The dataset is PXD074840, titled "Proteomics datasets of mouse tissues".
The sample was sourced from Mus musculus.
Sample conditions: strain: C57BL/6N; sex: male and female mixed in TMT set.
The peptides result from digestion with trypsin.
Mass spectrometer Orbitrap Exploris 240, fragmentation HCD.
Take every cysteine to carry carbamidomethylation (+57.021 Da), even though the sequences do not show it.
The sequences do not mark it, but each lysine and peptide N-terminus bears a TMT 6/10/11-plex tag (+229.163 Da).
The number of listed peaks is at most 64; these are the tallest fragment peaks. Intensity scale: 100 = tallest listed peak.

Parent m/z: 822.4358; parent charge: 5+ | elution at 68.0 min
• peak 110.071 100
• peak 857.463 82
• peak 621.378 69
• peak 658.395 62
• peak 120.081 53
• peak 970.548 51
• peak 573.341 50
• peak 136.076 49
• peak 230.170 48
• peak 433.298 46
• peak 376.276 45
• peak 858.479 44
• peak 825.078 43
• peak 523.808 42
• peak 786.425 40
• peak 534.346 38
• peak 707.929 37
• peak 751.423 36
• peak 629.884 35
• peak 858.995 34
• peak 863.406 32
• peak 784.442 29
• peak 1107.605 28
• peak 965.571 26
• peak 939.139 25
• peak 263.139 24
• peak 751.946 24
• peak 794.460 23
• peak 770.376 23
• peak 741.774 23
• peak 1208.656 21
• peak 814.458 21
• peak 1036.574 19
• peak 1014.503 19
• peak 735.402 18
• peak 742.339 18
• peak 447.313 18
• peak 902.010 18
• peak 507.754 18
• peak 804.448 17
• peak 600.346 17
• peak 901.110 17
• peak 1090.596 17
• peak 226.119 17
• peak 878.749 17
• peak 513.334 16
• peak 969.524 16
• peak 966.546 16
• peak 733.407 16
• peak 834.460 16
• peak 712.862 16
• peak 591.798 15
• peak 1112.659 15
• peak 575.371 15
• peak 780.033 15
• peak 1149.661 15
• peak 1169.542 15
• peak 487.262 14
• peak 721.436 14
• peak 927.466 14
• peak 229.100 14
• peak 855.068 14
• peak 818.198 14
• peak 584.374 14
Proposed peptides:
* FHEFHSPALEDADFENKPMILLVGQYSTGK (prob. 90%)
Modified residues: only the fixed ones
Formula: C180[13C]12H290N41[15N]3O53S
Theoretical neutral mass: 4107.1384 Da
Protein match: EH domain-containing protein 4 (Ehd4, Q9EQP2)
Protein positions: 45-74
Peak labels:
110.071 imm(H)
120.081 imm(F)
136.076 imm(Y)
230.170 whole tag
376.276 y1
433.298 y2
507.754 b6²⁺
534.346 y3
591.798 b8²⁺
621.378 y4
712.862 b10²⁺
770.376 b11²⁺
784.442 y5
825.078 b17³⁺
863.406 b13²⁺
901.110 b19³⁺
927.466 b5
969.524 y7
1014.503 b6
Likely interfering peptide: KLGCEVLGVSVDSQFTHLAWINTPR, 4+, precursor 822.20. Ions: y4 487.262, y5 600.346, y6 786.425, y7 857.463, y8 970.548, y9 1107.605, y10 1208.656